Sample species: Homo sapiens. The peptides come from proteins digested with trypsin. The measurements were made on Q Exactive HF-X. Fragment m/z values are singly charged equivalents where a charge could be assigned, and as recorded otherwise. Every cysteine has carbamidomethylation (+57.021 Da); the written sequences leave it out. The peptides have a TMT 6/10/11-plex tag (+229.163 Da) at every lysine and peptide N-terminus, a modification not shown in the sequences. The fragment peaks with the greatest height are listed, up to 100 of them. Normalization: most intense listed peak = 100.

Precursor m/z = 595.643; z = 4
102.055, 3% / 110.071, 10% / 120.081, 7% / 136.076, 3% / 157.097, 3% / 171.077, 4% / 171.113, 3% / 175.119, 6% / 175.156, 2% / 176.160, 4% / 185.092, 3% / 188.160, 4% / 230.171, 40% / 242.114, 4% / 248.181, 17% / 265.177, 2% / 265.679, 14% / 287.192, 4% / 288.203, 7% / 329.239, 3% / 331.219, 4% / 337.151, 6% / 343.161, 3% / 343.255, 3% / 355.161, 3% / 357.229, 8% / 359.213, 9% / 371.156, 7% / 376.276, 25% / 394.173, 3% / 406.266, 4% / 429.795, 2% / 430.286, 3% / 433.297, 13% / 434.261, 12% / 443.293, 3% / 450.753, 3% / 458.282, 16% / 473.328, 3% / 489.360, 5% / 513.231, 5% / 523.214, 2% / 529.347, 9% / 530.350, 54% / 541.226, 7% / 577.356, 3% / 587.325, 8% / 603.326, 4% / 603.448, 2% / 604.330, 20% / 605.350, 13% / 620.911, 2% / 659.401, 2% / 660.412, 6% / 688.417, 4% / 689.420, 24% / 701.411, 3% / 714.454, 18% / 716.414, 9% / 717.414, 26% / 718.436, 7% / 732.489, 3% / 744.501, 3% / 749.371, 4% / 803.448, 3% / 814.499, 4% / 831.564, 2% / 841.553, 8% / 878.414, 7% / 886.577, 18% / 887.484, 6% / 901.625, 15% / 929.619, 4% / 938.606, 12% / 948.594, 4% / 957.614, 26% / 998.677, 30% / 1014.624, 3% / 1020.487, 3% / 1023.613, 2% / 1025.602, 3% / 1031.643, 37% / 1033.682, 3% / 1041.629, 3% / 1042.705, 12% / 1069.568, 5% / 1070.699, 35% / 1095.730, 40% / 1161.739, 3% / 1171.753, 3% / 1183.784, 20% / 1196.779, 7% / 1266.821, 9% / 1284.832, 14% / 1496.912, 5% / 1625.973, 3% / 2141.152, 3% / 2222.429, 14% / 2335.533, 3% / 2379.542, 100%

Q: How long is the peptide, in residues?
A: It contains 14 residues.

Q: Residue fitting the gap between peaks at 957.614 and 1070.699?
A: Taking the difference yields 113.085, in agreement with leucine or isoleucine (L/I), residue mass 113.084.

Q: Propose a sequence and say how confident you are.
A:
* GKLEAIITPPPAKK (high)

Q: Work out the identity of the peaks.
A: 102.055: imm(E) | 230.171: whole tag | 287.192: b(1) | 376.276: y(1) | 886.577: b(4) | 901.625: y(4) | 929.619: a(5) | 957.614: b(5) | 998.677: y(5) | 1042.705: a(6) | 1070.699: b(6) | 1095.730: y(6) | 1183.784: b(7) | 1196.779: y(7) | 1266.821: b(8)-H2O | 1284.832: b(8) | 2379.542: p

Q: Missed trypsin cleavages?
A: No cut occurred after K2 and K13, so the count is 2.